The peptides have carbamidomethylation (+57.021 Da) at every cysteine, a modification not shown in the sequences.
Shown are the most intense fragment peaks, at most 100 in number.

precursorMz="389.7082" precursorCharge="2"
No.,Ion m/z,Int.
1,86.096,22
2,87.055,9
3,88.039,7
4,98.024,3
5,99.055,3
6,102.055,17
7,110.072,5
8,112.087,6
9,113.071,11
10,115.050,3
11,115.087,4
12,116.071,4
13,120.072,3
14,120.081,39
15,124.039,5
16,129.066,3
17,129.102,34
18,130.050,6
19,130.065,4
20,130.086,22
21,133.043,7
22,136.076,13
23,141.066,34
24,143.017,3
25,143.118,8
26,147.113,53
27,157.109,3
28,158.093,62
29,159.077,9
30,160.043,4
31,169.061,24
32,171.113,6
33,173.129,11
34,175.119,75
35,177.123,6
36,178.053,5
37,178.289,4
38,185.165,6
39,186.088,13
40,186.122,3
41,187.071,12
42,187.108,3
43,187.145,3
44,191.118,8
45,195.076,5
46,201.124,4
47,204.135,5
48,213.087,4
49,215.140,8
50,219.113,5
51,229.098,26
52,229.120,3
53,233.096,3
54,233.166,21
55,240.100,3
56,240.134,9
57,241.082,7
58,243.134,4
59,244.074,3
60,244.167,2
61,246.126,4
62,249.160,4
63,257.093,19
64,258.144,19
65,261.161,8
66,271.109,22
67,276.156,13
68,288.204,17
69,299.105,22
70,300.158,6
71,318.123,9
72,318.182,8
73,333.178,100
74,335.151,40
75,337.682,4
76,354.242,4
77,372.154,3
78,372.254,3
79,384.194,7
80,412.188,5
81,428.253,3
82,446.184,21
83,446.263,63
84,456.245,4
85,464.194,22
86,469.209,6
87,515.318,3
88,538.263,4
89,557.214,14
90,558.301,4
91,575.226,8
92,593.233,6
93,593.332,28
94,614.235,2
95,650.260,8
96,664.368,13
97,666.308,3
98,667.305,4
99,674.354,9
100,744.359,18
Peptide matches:
- NAFIGEK (confidence 99%)
Modified residues: none; Calculated monoisotopic mass: 777.4021 Da; Mass error: -0.3 ppm; Share of listed intensity explained: 44%; Bond coverage: 6 of 6; Stretches of unproven order: none
Marked peaks:
86.096,L/I immonium
87.055,a1
102.055,E immonium
120.081,F immonium
129.102,y1-H2O
130.086,y1-NH3
147.113,y1
158.093,a2
169.061,b2-NH3
186.088,b2
258.144,y2-H2O
276.156,y2
300.158,IGE internal
318.182,FIG internal
333.178,y3
428.253,y4-H2O
446.263,y4
593.332,y5
664.368,y6

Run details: The material is from Mus musculus. Recorded for this sample: strain: EGFP-SSC cell line; material: spermatogonial stem cell lysate; treatment: H3S10ph peptide bait; time: 48 h differentiation co-culture; extract: biotin-streptavidin peptide pull-down, on-bead digest. Digestion enzyme: trypsin. Instrument for these spectra: Orbitrap Fusion Lumos. These are deconvoluted peaks, so an ion of higher charge, the precursor included, can appear at its 1+ m/z.